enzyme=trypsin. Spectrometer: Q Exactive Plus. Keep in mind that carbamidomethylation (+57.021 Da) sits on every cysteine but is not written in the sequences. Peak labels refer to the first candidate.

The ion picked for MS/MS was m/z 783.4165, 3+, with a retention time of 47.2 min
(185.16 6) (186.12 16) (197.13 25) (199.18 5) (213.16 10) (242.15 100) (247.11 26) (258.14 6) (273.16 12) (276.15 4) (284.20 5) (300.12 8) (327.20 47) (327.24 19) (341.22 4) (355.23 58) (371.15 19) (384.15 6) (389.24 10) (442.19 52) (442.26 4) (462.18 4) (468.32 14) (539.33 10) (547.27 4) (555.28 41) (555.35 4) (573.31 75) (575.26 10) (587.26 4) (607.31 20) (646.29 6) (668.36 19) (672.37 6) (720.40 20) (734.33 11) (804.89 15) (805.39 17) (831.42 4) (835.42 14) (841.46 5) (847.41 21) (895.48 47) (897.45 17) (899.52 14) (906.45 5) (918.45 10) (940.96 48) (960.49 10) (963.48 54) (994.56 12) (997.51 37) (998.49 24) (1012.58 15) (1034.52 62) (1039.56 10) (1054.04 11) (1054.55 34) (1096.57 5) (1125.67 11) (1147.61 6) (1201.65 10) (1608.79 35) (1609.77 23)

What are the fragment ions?
276.15 y2+ +EK, 389.24 y3+ +L, 607.31 y5+ +SM, 720.40 y6+ +I, 835.42 y7+ +D, 906.45 y8+ +A, 963.48 y9+ +G, 1034.52 y10+ +A, 1147.61 y11+ +I, 1608.79 y15+, 804.89 y15++, 897.45 y17++ +GK, 940.96 y18++ +S, 997.51 y19++ +I, 1054.04 y20++ +L, 242.15 b3+ +AAV, 355.23 b4+ +L, 468.32 b5+ +I, 555.35 b6+ +S, 1201.65 b12+, 258.14 y2-H2O+, 327.24 a4+, 185.16 internal VL-CO, 186.12 internal GK, 213.16 internal VL, 273.16 internal SGK, 284.20 internal AVL, 462.18 internal PGCF, 575.26 internal PGCFI, 805.39 y15++ iso1

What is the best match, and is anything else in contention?
AAVLISGKPGCFIAGADISMLEK
Confidence: almost certain

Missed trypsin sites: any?
The peptide contains none.